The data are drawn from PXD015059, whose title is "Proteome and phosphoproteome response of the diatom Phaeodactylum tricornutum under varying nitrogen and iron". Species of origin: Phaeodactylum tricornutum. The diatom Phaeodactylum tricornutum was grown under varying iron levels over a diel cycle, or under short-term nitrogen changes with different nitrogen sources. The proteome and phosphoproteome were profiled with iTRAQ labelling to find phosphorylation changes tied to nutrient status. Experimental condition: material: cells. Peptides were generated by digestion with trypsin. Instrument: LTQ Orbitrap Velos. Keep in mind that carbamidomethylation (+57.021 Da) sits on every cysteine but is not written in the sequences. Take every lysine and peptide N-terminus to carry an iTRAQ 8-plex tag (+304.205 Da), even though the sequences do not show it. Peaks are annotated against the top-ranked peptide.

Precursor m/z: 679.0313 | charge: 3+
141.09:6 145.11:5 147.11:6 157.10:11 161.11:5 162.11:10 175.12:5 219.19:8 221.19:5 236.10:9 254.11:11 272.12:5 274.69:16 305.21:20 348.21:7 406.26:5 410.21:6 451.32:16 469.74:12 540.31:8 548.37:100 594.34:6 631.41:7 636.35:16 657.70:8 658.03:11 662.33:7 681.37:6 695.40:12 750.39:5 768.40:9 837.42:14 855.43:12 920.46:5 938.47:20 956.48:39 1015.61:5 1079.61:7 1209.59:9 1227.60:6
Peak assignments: y_1 at 451.32; y_2 at 548.37; y_2(2+) at 274.69; y_3 at 695.40; y_3(2+) at 348.21; y_7 at 1079.61; y_7(2+) at 540.31; b_1 at 406.26; b_3 at 594.34; b_4 at 681.37; b_5 at 768.40; b_6 at 855.43; b_7 at 956.48; b_10 at 1227.60; y_3-64 at 631.41; y_7-64 at 1015.61; b_5-18 at 750.39; b_6-18 at 837.42; b_7-18 at 938.47; b_10-18 at 1209.59; precursor-64(3+) at 657.70; int(PSS-18) at 254.11; int(PSS) at 272.12; intact tag at 305.21; precursor-64(3+) 13C at 658.03
Best hit: TTSSSSTPSSLM[Oxidation]PK
Chance of being right: 99%
Molecular formula: C71[13C]14H147N21[15N]2O31S
Monoisotopic mass: 2034.0764 Da
Error: -2.1 ppm
Cleavages seen: 10 of 13
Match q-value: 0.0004